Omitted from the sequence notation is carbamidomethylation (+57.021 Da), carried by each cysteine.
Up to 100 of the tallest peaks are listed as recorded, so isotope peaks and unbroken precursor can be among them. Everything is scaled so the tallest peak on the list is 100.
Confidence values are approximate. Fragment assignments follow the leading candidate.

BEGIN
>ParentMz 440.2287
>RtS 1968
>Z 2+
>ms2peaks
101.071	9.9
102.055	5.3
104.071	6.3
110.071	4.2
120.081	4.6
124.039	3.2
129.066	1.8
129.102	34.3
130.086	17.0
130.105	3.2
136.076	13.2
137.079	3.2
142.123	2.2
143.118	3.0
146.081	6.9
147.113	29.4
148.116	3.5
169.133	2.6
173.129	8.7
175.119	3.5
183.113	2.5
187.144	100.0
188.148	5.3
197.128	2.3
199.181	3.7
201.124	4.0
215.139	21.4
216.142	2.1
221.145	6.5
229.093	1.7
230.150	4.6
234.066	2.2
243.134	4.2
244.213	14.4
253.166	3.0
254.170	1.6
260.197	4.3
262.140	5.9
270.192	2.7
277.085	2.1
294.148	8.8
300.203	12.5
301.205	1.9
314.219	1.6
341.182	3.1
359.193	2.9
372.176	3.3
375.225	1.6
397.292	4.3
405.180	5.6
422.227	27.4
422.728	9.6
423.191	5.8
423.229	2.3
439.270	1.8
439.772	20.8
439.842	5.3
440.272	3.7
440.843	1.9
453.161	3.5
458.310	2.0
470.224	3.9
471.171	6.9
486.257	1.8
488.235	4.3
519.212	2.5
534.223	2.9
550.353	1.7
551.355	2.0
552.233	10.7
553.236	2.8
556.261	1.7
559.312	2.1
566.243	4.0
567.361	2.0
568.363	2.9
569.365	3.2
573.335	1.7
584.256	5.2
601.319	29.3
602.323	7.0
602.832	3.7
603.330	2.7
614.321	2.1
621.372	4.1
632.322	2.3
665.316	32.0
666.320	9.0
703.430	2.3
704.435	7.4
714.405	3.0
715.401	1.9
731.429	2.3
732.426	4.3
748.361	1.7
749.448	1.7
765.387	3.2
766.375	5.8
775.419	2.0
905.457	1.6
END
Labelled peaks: [(102.055, "immonium E"), (129.102, "y1-H2O"), (130.086, "y1-NH3"), (130.105, "y1-H2O isotope"), (147.113, "y1"), (148.116, "y1 isotope"), (187.144, "a2"), (188.148, "a2 isotope"), (197.128, "b2-H2O"), (215.139, "b2"), (216.142, "b2 isotope"), (230.150, "y2-CH4SO"), (294.148, "y2"), (359.193, "y3-CH4SO"), (372.176, "LEE internal"), (405.180, "y3-H2O"), (423.191, "y3"), (488.235, "y4-CH4SO"), (519.212, "LEEM[Oxidation] internal"), (534.223, "y4-H2O"), (552.233, "y4"), (553.236, "y4 isotope"), (601.319, "y5-CH4SO"), (602.323, "y5-CH4SO isotope"), (603.330, "y5-CH4SO 2nd isotope"), (665.316, "y5"), (666.320, "y5 isotope"), (714.405, "y6-CH4SO")]
Interpretation: TLLEEM[Oxidation]K
Assignment confidence: almost certain
Alternative assignments: none close
Formula: C37H66N8O14S
Calculated mass: 878.4419 Da
Backbone bonds with an ion: 5 of 6
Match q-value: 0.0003
Species: Entamoeba histolytica
Precursor neutral mass: 878.443 Da
Residues whose order the peaks leave open: T1-L2

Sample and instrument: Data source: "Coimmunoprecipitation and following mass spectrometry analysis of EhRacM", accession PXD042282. Taxon: Entamoeba histolytica HM-1:IMSS. Experimental condition: strain: HM-1:IMSS; material: trophozoites; genotype: HA-EhRacM overexpression; treatment: DSP crosslinking; medium: BIS medium; extract: anti-HA co-immunoprecipitation eluate. Digestion protease: trypsin. Mass spectrometer: Orbitrap Fusion Lumos.